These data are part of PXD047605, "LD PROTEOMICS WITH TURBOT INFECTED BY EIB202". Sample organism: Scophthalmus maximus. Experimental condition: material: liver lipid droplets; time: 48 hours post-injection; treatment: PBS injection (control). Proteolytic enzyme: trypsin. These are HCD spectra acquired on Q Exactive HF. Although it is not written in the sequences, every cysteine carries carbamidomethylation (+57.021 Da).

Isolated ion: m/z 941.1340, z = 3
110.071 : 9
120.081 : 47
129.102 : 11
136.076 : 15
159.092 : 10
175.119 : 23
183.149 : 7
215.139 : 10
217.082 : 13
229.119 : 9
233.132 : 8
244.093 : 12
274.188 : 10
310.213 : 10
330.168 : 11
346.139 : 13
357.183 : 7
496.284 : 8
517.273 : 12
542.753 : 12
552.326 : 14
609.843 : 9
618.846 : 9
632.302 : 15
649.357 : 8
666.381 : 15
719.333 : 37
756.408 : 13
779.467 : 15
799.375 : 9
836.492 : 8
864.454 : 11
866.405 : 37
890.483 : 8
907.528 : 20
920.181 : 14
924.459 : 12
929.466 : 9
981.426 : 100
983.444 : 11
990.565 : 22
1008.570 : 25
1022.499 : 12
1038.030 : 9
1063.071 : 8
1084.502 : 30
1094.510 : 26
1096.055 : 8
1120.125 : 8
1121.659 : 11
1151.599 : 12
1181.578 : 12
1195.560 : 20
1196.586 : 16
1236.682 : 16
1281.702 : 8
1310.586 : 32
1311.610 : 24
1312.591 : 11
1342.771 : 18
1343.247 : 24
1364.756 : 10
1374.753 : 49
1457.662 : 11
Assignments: 120.081 [F immonium]; 175.119 [y1]; 183.149 [a2]; 215.139 [internal-TL]; 217.082 [internal-DT]; 229.119 [internal-LD]; 244.093 [internal-EN]; 274.188 [y2]; 310.213 [b3]; 330.168 [internal-TLD]; 517.273 [y4]; 632.302 [y5]; 649.357 [b6-NH3]; 666.381 [b6]; 719.333 [y6]; 779.467 [b7]; 836.492 [b8]; 866.405 [y7]; 907.528 [b9]; 981.426 [y8]; 990.565 [b10-H2O]; 1008.570 [b10]; 1094.510 [y9]; 1121.659 [b11]; 1195.560 [y10]; 1236.682 [b12]; 1310.586 [y11]; 1364.756 [b13]; 1457.662 [y12]
Candidate sequences: {"IPVLENLGATLDQFDTIDFSDNEVR": 0.99}
Modified residues: none
Error: -0.6 ppm
Share of listed intensity explained: 56%
Bond coverage: 19 of 24
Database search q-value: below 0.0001
Order not fixed by the main ion series: I1-V3, L4-N6, N22-E23